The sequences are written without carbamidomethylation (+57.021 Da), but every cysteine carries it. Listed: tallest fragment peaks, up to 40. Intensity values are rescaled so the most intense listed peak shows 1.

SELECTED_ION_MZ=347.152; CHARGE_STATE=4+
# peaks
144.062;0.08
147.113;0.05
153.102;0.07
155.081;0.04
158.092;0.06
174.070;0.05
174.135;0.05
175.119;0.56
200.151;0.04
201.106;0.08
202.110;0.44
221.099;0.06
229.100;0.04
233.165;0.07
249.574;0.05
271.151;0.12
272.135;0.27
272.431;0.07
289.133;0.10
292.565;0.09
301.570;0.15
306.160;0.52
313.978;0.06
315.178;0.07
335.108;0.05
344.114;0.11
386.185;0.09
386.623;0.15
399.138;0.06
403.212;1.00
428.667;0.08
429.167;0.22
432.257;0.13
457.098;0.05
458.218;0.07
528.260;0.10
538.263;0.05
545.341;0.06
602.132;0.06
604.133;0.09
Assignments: 175.12 (y1 +R), 306.16 (y2 +M), 403.21 (y3 +P), 202.11 (y3++), 272.14 (b2 +RD), 158.09 (y1-NH3), 289.13 (y2-NH3), 386.19 (y3-NH3), 201.11 (internal PM-CO), 229.10 (internal PM)
Assignment: RDEM(+15.99)LGLVPMR plus an iron(III) ion in place of three protons (+52.911 Da), site not determined (0.40); else other (0.60)

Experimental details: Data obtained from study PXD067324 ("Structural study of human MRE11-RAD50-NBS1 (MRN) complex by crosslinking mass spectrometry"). The biological source of the sample is Homo sapiens. Recorded for this sample: material: purified recombinant MRN complex with ATM and DNA; strain: Expi293F (expression host); treatment: BS3 crosslinking with 80 bp dsDNA, ATP and ATM; extract: in-gel trypsin digest. Proteins were subjected to digestion with trypsin. Which instrument? Orbitrap Exploris 480. Multiply charged fragments may be listed at their singly charged m/z, since the data were charge-deconvoluted.